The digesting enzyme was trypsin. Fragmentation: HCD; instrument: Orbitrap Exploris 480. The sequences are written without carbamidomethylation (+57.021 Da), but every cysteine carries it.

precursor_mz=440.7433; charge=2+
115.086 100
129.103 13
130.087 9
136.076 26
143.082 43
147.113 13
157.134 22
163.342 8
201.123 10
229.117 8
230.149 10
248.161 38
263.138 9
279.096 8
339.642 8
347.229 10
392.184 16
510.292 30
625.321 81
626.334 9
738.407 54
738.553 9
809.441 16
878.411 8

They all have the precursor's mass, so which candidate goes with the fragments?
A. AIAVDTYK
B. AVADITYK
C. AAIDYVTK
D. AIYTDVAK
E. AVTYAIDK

C, namely AAIDYVTK.

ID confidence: firm, 99%
Peak annotations:
115.09: a2+
129.10: y1-H2O+
130.09: y1-NH3+
136.08: imm. Y
143.08: b2+
147.11: y1+
201.12: int VT
229.12: int ID
230.15: y2-H2O+
248.16: y2+
263.14: int YV
279.10: int DY
347.23: y3+
392.18: int IDY
510.29: y4+
625.32: y5+
738.41: y6+
809.44: y7+